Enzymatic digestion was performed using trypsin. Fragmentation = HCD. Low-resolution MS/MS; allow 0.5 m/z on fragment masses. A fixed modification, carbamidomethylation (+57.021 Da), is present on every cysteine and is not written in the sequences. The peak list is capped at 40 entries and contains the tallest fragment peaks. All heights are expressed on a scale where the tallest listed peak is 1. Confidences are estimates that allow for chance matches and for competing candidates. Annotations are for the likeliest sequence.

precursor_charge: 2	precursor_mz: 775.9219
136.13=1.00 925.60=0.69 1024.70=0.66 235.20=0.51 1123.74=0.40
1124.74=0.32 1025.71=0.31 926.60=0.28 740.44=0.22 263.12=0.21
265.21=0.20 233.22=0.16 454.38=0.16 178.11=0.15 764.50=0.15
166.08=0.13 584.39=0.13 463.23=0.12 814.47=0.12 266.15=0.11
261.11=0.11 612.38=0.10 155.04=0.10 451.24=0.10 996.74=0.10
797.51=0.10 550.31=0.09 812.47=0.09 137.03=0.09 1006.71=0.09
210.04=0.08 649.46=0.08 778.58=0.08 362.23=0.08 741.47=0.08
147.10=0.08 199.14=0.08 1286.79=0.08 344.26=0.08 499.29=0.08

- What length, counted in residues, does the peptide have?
  It has 13 residues.

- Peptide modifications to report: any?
  No modifications to list.

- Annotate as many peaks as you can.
  166.08 = y1 +F; 265.21 = y2 +V; 261.11 = b2 +FL; 362.23 = b3 +T; 612.38 = b5 +IH; 740.44 = b6 +Q; 797.51 = b7 +G; 925.60 = b8 +Q; 1024.70 = b9 +V; 1123.74 = b10 +V; 1286.79 = b11 +Y; 344.26 = b3-H2O; 1006.71 = b9-H2O; 233.22 = a2; 584.39 = a5; 136.13 = Imm-Y; 741.47 = b6 M+1; 926.60 = b8 M+1; 1025.71 = b9 M+1; 1124.74 = b10 M+1

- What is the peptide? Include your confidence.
  FLTIHQGQVVYVF (high)

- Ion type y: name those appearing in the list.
  y1 and y2.

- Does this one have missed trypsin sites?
  No, none.

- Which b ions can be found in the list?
  b2, b3, b5, b6, b7, b8, b9, b10 and b11.

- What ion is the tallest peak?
  Ion Imm-Y is the peak at m/z 136.13: the immonium ion of tyrosine.